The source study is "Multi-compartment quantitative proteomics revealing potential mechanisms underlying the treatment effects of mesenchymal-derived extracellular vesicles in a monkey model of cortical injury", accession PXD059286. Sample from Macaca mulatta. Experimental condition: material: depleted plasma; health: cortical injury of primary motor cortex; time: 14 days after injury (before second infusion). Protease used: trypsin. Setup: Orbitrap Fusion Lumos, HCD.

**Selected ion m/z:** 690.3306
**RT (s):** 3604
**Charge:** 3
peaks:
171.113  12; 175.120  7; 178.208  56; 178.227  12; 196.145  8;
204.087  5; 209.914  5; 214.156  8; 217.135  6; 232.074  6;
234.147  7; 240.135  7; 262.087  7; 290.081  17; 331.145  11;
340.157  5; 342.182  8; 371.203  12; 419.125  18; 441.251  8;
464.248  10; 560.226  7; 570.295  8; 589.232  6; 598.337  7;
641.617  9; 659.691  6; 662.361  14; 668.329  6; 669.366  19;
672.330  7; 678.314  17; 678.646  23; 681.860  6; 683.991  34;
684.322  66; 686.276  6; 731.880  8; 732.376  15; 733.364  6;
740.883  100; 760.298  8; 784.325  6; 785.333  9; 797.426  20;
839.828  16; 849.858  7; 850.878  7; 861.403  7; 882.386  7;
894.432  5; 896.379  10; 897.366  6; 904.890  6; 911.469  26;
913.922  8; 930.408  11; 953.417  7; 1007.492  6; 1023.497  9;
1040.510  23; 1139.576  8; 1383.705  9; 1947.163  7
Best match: VAC[+57.0215]EEPPFVENGAANLHSK
Confidence: 0.99
Also possible: none close
Precursor mass error: +0.8 ppm
Share of listed intensity explained: 56%
From protein: Coagulation factor XIII B chain (F13B, F6XAB8)
Protein positions: 334-352
Protein's organism: Macaca mulatta
Precursor neutral mass: 2067.970 Da
Peak annotations: b2 (171.113) | internal AC[+57.0215] (232.074) | y2 (234.147) | internal C[+57.0215]E-CO (262.087) | internal C[+57.0215]E (290.081) | b3 (331.145) | internal PPF (342.182) | y3 (371.203) | internal C[+57.0215]EE (419.125) | internal PPFV (441.251) | y11²⁺ (570.295) | b5 (589.232) | y5 (598.337) | y6 (669.366) | parent-H2O³⁺ (684.322) | b6 (686.276) | y14-H2O²⁺ (731.880) | y14-NH3²⁺ (732.376) | y14²⁺ (740.883) | y8 (797.426) | y16-NH3²⁺ (861.403) | y9-NH3 (894.432) | y9 (911.469) | b8 (930.408) | b18-NH3²⁺ (953.417) | y10-NH3 (1023.497) | y10 (1040.510) | y11 (1139.576) | y13 (1383.705)